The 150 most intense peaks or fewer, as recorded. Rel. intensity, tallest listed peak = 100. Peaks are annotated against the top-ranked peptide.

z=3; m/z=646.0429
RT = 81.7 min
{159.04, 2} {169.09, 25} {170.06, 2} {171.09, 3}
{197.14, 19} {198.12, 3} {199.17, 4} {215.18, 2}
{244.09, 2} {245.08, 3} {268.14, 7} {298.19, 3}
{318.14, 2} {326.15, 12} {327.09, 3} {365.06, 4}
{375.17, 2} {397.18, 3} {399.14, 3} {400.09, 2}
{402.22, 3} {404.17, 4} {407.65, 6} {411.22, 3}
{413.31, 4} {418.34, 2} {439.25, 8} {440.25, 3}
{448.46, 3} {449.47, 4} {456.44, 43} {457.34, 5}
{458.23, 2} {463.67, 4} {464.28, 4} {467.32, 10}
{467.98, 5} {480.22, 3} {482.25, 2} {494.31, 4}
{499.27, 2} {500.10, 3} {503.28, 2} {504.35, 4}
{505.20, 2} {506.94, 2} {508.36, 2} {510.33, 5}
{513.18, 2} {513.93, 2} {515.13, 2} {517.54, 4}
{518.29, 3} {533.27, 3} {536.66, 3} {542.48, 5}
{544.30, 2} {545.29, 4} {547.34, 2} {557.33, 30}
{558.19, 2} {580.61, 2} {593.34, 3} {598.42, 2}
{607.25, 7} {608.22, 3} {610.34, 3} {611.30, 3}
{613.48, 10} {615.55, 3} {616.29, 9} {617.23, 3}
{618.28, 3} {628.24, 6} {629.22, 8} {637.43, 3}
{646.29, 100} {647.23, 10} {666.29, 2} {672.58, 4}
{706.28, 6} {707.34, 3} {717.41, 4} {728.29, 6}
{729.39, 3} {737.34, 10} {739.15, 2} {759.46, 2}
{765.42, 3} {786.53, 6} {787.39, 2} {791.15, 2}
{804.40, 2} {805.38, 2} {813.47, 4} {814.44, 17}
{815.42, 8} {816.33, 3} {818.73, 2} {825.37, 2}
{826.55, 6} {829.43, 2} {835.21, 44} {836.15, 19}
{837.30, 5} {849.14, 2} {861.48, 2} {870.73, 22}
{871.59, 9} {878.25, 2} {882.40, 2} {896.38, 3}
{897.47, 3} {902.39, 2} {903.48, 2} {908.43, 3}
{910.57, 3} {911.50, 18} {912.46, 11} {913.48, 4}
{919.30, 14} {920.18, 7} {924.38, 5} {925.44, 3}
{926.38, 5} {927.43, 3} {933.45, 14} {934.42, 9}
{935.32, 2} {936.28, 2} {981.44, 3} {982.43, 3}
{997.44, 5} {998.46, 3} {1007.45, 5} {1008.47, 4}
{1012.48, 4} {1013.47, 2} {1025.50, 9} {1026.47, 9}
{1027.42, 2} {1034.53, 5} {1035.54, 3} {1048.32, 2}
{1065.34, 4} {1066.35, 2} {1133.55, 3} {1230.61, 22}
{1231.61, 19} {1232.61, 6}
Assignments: none
Match: no confident match
Neutral mass: 1935.107 Da

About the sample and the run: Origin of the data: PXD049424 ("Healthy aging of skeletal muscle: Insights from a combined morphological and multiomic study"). Sample from Homo sapiens. Recorded for this sample: material: skeletal muscle biopsy; clinical group: healthy (no neuromuscular disorder); extract: whole tissue protein lysate, tryptic digest. The digestion used trypsin. Fragmentation by HCD; spectra measured on Orbitrap Fusion Lumos. Fragment m/z values are accurate only to about 0.5.